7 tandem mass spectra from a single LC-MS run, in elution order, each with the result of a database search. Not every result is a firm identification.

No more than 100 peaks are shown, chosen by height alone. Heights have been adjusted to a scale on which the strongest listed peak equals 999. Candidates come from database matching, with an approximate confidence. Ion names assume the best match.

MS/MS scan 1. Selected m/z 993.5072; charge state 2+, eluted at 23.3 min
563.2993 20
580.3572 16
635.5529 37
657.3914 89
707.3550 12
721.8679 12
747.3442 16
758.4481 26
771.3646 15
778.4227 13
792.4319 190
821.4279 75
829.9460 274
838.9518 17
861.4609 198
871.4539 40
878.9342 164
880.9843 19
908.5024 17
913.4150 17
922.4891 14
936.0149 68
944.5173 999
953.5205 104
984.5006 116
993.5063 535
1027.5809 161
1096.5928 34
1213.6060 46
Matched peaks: 657.3914 -> y6 | 758.4481 -> y7 +T | 1027.5809 -> y10 +PAT | 878.9342 -> y16(2+) | 580.3572 -> b5 | 792.4319 -> b7 +PD | 1096.5928 -> y11-H3PO4 | 829.9460 -> y16-H3PO4(2+) | 861.4609 -> b8-H3PO4 | 721.8679 -> b14-H3PO4(2+) | 778.4227 -> b15-H3PO4(2+) | 871.4539 -> b17-H3PO4(2+) | 944.5173 -> p-H3PO4(2+) | 984.5006 -> p-H2O(2+) | 993.5063 -> p(2+)
Top hit: TKPPRPDS(ph)PATTPNISVK
Posterior probability: 99%
Theoretical neutral mass: 1984.9983 Da; Mass error: +0.8 ppm; Intensity explained: 86%; Precursor neutral mass: 1985.000 Da

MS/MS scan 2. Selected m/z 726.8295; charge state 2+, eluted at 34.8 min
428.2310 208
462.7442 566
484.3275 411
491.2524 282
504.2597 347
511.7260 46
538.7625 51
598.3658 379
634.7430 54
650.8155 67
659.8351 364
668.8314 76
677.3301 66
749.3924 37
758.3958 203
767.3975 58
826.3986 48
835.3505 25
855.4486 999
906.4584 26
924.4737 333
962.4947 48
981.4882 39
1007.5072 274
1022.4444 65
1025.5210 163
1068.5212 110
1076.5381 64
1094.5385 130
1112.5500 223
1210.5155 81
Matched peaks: 484.3275 -> y4 | 598.3658 -> y5 +N | 758.3958 -> y6 +C(cam) | 855.4486 -> y7 +P | 428.2310 -> y7(2+) | 1022.4444 -> y8 +S(ph) | 511.7260 -> y8(2+) | 1210.5155 -> y10 +ST | 924.4737 -> y8-H3PO4 | 462.7442 -> y8-H3PO4(2+) | 1025.5210 -> y9-H3PO4 | 1112.5500 -> y10-H3PO4
Top hit: ELSTS(ph)PC(cam)NPIVR
Posterior probability: 99%
Theoretical neutral mass: 1451.6480 Da; Mass error: -2.4 ppm; Intensity explained: 63%; Precursor neutral mass: 1451.644 Da

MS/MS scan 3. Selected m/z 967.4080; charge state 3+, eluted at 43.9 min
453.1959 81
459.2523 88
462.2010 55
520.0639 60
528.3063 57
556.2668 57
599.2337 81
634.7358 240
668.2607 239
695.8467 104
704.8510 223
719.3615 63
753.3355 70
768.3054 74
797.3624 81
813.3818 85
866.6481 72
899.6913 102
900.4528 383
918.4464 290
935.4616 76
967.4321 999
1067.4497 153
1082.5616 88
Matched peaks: 459.2523 -> y4 | 900.4528 -> y8 | 1067.4497 -> y9 +S(ph) | 753.3355 -> y13(2+) | 599.2337 -> b6 | 1082.5616 -> y10-H3PO4 | 668.2607 -> b7-H3PO4 | 462.2010 -> b10-H3PO4(2+)
Top hit: SHSESAS(ph)PSALSSSPNNLS(ph)PTGWSQPK
Posterior probability: 60%
Could also be: SHSESASPSALSSS(ph)PNNLS(ph)PTGWSQPK, probability 10%; S(ph)HSESASPSALSSSPNNLS(ph)PTGWSQPK, probability 5%; anything else, probability 25%
Precursor neutral mass: 2899.202 Da

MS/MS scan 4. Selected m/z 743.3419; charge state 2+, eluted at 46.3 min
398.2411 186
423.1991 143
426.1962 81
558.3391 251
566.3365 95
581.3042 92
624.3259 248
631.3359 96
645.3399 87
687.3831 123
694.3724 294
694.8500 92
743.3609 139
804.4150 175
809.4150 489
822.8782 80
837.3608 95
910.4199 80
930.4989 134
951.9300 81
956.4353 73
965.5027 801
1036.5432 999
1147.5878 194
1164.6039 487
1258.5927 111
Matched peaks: 581.3042 -> y5 | 809.4150 -> y7 +DL | 965.5027 -> y9 +GV | 1036.5432 -> y10 +A | 1164.6039 -> y11 +Q | 631.3359 -> y12(2+) +P | 423.1991 -> b5-H3PO4
Top hit: GS(ph)PQAGVDLSFATR
Posterior probability: 90%
Theoretical neutral mass: 1484.6661 Da; Mass error: +2.1 ppm; Intensity explained: 54%; Precursor neutral mass: 1484.669 Da

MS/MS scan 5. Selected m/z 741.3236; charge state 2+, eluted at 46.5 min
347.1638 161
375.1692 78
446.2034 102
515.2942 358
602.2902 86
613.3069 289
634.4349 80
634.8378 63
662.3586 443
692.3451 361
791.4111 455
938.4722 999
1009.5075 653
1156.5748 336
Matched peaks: 515.2942 -> y4 | 662.3586 -> y5 +F | 791.4111 -> y6 +E | 938.4722 -> y7 +F | 1009.5075 -> y8 +A | 1156.5748 -> y9 +F | 613.3069 -> y10-H3PO4(2+) | 375.1692 -> b4-H3PO4 | 446.2034 -> b5-H3PO4 | 692.3451 -> p-H3PO4(2+)
Top hit: SAS(ph)FAFEFPKDR
Posterior probability: 90%
Could also be: S(ph)ASFAFEFPKDR, probability 5%
Theoretical neutral mass: 1480.6388 Da; Mass error: -4.1 ppm; Intensity explained: 91%; Precursor neutral mass: 1480.633 Da

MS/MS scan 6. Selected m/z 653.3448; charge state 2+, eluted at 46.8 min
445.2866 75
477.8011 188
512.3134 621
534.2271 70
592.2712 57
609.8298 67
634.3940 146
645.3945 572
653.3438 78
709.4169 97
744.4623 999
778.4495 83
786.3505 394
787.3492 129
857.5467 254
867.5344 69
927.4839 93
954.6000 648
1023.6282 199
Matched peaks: 645.3945 -> y6 | 744.4623 -> y7 +V | 857.5467 -> y8 +L | 954.6000 -> y9 +P | 477.8011 -> y9(2+) | 609.8298 -> y11(2+) +PS(ph) | 1023.6282 -> y10-H3PO4 | 512.3134 -> y10-H3PO4(2+) | 653.3438 -> p(2+)
Top hit: SPS(ph)PLVSLQAVK
Posterior probability: 98%
Theoretical neutral mass: 1304.6741 Da; Mass error: +0.7 ppm; Intensity explained: 75%; Precursor neutral mass: 1304.675 Da

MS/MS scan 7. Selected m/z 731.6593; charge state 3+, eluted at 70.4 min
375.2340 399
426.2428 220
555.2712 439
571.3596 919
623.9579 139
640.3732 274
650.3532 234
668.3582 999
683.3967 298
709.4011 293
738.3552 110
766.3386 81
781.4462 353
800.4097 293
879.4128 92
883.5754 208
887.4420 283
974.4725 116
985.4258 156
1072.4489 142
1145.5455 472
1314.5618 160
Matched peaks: 375.2340 -> y3 +LSR | 571.3596 -> y5 +PV | 738.3552 -> y6 +S(ph) | 985.4258 -> y8 +SC(cam) | 1072.4489 -> y9 +S | 1314.5618 -> y13 | 766.3386 -> b7 | 879.4128 -> b8 +I | 640.3732 -> y6-H3PO4 | 800.4097 -> y7-H3PO4 | 887.4420 -> y8-H3PO4 | 974.4725 -> y9-H3PO4 | 1145.5455 -> y12-H3PO4 | 426.2428 -> b5-H3PO4 | 555.2712 -> b6-H3PO4 | 668.3582 -> b7-H3PO4 | 781.4462 -> b8-H3PO4
Top hit: S(ph)GSIVELIAGGGSSC(cam)S(ph)PVLSR
Posterior probability: 65%
Could also be: SGS(ph)IVELIAGGGSSC(cam)S(ph)PVLSR, probability 35%
Precursor neutral mass: 2191.956 Da

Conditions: Sample species: Homo sapiens. This study builds and validates an enrichment method, Response Marker Enrichment Analysis, for inferring the effects of drugs on cancer cells from proteomics data. In this phosphoproteomics set, three acute myeloid leukaemia cell lines (P31/FUJ, MV4-11, HL-60) were treated with cytarabine for 2, 6 or 24 hours or left as controls, in triplicate, to build compound activity marker signatures. Sample details: strain: MV4-11; material: acute myeloid leukaemia cell line cells; health: acute myeloid leukaemia; extract: phosphopeptide enrichment (TiO2). The protease used was trypsin. The peptides were measured on Q Exactive.